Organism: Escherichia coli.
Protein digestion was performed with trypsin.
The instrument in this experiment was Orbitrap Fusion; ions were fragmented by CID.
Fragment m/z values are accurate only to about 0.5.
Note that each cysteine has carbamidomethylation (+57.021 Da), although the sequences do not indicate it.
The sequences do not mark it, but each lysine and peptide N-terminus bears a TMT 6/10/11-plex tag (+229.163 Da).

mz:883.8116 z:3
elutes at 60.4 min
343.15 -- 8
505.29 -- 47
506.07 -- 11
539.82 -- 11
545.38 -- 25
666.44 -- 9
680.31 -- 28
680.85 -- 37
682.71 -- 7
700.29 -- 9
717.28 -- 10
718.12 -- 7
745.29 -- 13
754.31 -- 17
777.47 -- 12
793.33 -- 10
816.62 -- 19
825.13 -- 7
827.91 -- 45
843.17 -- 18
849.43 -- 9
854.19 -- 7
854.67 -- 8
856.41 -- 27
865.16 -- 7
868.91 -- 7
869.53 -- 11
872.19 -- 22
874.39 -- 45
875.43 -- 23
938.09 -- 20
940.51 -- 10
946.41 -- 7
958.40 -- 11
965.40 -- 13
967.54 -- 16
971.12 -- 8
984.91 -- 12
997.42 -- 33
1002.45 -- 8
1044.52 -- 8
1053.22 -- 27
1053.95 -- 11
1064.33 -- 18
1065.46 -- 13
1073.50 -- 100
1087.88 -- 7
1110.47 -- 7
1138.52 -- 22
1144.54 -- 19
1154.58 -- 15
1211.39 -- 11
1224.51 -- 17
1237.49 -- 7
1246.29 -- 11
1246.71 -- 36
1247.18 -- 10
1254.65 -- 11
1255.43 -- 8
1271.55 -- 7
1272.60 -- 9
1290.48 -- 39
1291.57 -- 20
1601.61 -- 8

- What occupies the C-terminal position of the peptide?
  It is arginine (R).

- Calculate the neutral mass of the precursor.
  It comes to 2648.413 Da, via (m/z − 1.00728) × 3.

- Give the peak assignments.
  505.29 y4
717.28 y6
965.40 y8
1290.48 y11
946.41 y14^2
1053.22 y16^2
1110.47 y17^2
1154.58 y18^2
343.15 b1
545.38 b3
874.39 b6
1002.45 b7
680.85 b8^2
793.33 b10^2
843.17 b11^2
1073.50 b15^2
700.29 y6-NH3
1272.60 y11-H2O
856.41 b6-H2O
1064.33 y9 or b15-H2O^2
875.43 b6 iso1
1291.57 y11 iso1

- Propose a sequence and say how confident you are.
  ISDLTDQKPEVTFPDTQTR
Est. probability: 99%

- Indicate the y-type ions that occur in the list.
  y4, y6, y8, y11, y14, y16, y17 and y18.

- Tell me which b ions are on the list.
  b1, b3, b6, b7, b8, b10, b11 and b15.